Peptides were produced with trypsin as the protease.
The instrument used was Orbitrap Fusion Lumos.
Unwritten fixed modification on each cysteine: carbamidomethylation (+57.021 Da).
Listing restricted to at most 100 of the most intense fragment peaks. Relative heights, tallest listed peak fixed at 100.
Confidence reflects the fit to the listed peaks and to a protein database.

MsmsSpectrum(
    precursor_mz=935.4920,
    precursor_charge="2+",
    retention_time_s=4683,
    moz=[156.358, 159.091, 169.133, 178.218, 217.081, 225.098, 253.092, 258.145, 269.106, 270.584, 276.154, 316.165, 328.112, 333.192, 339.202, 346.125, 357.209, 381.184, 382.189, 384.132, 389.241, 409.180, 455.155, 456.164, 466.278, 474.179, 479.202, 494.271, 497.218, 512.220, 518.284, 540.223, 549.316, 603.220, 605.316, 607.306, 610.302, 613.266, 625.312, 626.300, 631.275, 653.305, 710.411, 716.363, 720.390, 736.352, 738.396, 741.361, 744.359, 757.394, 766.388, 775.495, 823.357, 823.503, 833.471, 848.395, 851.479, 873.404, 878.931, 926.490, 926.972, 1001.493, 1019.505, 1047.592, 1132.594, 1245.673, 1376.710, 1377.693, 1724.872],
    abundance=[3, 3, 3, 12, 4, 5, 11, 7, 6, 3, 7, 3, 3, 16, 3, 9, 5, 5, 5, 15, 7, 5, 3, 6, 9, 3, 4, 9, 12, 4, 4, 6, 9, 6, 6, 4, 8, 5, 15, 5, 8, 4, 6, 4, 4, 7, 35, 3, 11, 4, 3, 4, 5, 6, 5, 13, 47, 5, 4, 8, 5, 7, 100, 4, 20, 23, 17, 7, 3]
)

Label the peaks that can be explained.
217.081 [int SE]; 225.098 [int DH-CO]; 253.092 [int DH]; 258.145 [y2-H2O]; 269.106 [int HM]; 276.154 [y2]; 339.202 [b3-H2O]; 357.209 [b3]; 382.189 [int HML]; 384.132 [int DHM]; 389.241 [y3]; 466.278 [a4]; 494.271 [b4]; 497.218 [int DHML]; 518.284 [y4]; 605.316 [y5]; 607.306 [b5-H2O]; 625.312 [b5]; 631.275 [int PVSMSE]; 720.390 [b6-H2O]; 736.352 [y6]; 738.396 [b6]; 757.394 [y13^2+]; 833.471 [b7-H2O]; 851.479 [b7]; 926.490 [prec-H2O^2+]; 926.972 [prec-NH3^2+]; 1001.493 [y9-H2O]; 1019.505 [y9]; 1047.592 [b9]; 1132.594 [y10]; 1245.673 [y11]; 1376.710 [y12]

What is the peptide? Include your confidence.
LKDHMLIPVSMSELEK
ID confidence: 0.99
Not ruled out: none found

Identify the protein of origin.
N(G),N(G)-dimethylarginine dimethylaminohydrolase 1 (DDAH1, O94760), residues 252 to 267.

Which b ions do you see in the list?
b3, b4, b5, b6, b7 and b9.

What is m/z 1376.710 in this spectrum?
The peak at m/z 1376.710 comes from y12, that is, the last 12 residues (MLIPVSMSELEK), charge 1+.